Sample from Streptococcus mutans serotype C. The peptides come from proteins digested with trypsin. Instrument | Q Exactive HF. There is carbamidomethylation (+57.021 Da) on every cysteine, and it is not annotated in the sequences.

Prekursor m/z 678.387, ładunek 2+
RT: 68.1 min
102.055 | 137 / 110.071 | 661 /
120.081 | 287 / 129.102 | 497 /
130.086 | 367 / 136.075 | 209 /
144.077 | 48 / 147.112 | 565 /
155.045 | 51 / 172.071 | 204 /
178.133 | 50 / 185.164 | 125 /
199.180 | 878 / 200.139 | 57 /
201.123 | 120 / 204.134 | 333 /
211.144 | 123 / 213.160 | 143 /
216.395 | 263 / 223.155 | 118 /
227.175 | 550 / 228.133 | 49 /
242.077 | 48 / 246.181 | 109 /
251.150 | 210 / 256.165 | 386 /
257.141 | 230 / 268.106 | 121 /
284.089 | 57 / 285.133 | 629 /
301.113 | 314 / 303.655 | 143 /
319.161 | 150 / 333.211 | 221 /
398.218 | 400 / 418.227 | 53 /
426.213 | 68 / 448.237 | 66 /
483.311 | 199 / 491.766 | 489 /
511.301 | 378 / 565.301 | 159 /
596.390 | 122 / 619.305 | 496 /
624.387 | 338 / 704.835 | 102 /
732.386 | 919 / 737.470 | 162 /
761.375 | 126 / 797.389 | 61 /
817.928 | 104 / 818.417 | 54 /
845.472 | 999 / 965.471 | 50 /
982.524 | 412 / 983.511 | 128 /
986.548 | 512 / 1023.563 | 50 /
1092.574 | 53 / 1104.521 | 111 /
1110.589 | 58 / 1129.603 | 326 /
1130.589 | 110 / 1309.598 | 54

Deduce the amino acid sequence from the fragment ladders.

The precursor has m/z 678.387 and charge 2+, which gives a neutral mass of 1354.759 Da.

y ions, from the C-terminus, starting at water plus a proton (19.018):
y1 147.112: +128.094 = K
y2 246.181: +99.069 = V
y3 333.211: +87.030 = S
y4 448.237: +115.026 = D
y6 619.305: +171.068 = tentatively G + N, order unknown
y7 732.386: +113.081 = L/I
y8 845.472: +113.086 = L/I
y9 982.524: +137.052 = H
y10 1129.603: +147.079 = F
From the final y ion to the whole peptide (MH+): 226.16 = a gap consistent with L/I + L/I

Here is the b series, read from the N-terminus and starting from a proton (1.007):
b2 227.175: +226.168 = a gap consistent with L/I + L/I
b4 511.301: +284.126 = tentatively F + H, order unknown
b5 624.387: +113.086 = L/I
b6 737.470: +113.083 = L/I
b 1023.563: +286.093 = a gap (residues unknown)
b 1110.589: +87.026 = S
What is left from the last b ion to MH+ less water: 227.17 = tentatively K + V, order unknown

Reading, N- to C-terminus: [226.168]FHLL[171.068]DSVK (unresolved stretches are given as masses). L is written for L/I.

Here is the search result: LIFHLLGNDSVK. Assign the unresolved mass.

226.168: LI, 226.168 by calculation
171.068: GN, 171.064 by calculation
Peptide mass: 1354.761 Da (calculated).

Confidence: secure
Peak identities:
110.071,imm. H
120.081,imm. F
129.102,y1-H2O
130.086,y1-NH3
147.112,y1
199.180,a2
223.155,internal-HL-CO
227.175,b2
246.181,y2
251.150,internal-HL
257.141,internal-FH-CO
285.133,internal-FH
333.211,y3
398.218,internal-IFH
448.237,y4
491.766,y9^2+
511.301,b4
565.301,y10^2+
596.390,a5
619.305,y6
624.387,b5
732.386,y7
737.470,b6
845.472,y8
982.524,y9
1023.563,b9
1092.574,b10-H2O
1110.589,b10
1129.603,y10
Likely co-fragmented peptide: NGEVLLVENTRFEDVDGK [z=3] - b2 172.071, y2 204.134, b3 301.113, y3 319.161, y4 418.227, y8 965.471, y11 1309.598